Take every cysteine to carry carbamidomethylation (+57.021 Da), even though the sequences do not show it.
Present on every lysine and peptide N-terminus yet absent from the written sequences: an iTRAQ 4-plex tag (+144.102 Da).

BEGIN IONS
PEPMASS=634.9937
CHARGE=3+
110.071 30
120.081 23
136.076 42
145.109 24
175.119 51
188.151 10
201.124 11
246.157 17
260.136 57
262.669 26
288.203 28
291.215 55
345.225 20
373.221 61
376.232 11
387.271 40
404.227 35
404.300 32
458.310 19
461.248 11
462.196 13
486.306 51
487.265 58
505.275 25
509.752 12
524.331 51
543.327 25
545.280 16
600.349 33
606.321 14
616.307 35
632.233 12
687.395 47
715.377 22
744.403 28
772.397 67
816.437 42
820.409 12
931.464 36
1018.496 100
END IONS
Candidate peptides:
#1 DILGGN[Deamidated]GISDEYHVIR [confident, 99%]
Elemental formula: C80[13C]3H131N22[15N]O28 | Explained intensity: 71% | Backbone bonds with an ion: 15 of 15 | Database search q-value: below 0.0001 | From protein: Glutaryl-CoA dehydrogenase, mitochondrial (Gcdh, Q60759) | Position in protein: 387-402 | Observed mass: 1901.959 Da | Stretches of unproven order: none
Explained peaks:
mz,ion
110.071,immonium H
136.076,immonium Y
145.109,cleaved tag
175.119,y(1)
201.124,IS internal
260.136,b(1)
262.669,y(4)^2+
288.203,y(2)
345.225,a(2)
373.221,b(2)
387.271,y(3)
458.310,a(3)
486.306,b(3)
509.752,y(8)^2+
524.331,y(4)
543.327,b(4)
600.349,b(5)
687.395,y(5)
715.377,b(6)
744.403,a(7)
772.397,b(7)
816.437,y(6)
931.464,y(7)
1018.496,y(8)

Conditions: The sample was taken from Mus musculus. Recorded for this sample: material: sperm; itraq mix: Cmtm4 knockout and wild type. The proteins were cleaved with trypsin. Instrument | Q Exactive.